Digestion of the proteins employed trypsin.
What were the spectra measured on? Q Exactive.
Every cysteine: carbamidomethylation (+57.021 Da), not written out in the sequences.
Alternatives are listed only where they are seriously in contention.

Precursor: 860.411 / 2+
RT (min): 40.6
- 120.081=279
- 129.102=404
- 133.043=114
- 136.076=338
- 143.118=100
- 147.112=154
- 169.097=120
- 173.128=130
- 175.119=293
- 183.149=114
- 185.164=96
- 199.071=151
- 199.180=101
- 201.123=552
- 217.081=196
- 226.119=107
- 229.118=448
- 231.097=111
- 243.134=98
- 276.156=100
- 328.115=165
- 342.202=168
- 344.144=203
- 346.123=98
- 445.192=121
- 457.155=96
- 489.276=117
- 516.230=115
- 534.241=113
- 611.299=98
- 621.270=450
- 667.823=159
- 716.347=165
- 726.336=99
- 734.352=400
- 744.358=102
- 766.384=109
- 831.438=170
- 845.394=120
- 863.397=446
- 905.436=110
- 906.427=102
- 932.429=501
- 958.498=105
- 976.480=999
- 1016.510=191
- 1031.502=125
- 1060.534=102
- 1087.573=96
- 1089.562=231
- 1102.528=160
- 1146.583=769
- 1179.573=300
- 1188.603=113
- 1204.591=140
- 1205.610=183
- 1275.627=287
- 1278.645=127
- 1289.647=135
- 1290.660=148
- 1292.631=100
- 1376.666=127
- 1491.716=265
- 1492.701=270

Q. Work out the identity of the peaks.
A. {"147.112": "y1 +K", "276.156": "y2 +E", "534.241": "y4 +EE", "621.270": "y5 +S", "734.352": "y6 +L", "863.397": "y7 +E", "976.480": "y8 +L", "1089.562": "y9 +I", "1146.583": "y10 +G", "1275.627": "y11 +E", "1376.666": "y12 +T", "1491.716": "y13 +D", "229.118": "b2 +VE", "344.144": "b3 +D", "445.192": "b4 +T", "129.102": "y1-H2O", "516.230": "y4-H2O", "716.347": "y6-H2O", "845.394": "y7-H2O", "726.336": "b7-H2O", "201.123": "a2", "199.071": "internal DT-H2O", "217.081": "internal DT", "231.097": "internal TE", "243.134": "internal LE", "328.115": "internal EDT-H2O", "346.123": "internal EDT"}

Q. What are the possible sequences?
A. VEDTEGILELSEEEK (high)

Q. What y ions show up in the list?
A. y1, y2, y4, y5, y6, y7, y8, y9, y10, y11, y12 and y13.

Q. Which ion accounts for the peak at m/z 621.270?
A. That peak, m/z 621.270, is y5: the last 5 residues (SEEEK), charge 1+.

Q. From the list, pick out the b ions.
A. b2, b3 and b4.

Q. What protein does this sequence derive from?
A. DNA helicase (TGGT1_219700, S7V296), residues 183 to 197.